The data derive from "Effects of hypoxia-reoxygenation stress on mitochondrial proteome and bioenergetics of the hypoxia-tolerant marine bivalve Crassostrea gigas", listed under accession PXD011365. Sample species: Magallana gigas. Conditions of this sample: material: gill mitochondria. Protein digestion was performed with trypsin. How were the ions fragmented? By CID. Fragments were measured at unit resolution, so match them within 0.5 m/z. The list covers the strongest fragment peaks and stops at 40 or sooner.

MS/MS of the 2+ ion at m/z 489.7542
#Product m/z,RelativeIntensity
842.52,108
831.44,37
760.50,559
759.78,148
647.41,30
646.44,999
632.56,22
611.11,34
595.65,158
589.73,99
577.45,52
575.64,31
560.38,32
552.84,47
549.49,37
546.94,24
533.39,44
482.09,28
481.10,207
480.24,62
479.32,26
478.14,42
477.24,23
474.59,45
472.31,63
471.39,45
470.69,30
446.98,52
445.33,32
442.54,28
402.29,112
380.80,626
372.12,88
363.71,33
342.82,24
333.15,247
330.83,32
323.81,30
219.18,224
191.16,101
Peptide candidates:
1. FANPFPASK | 99%
PTMs: none
Precursor error: -3.3 ppm
Explained intensity: 70%
Precursor neutral mass: 977.494 Da
Peak annotations: 402.29 = y4, 646.44 = y6, 323.81 = y6(2+), 760.50 = y7, 380.80 = y7(2+), 831.44 = y8, 219.18 = b2, 333.15 = b3, 577.45 = b5, 560.38 = b5-NH3, 191.16 = a2, 481.10 = parent-H2O(2+), 647.41 = y6 iso1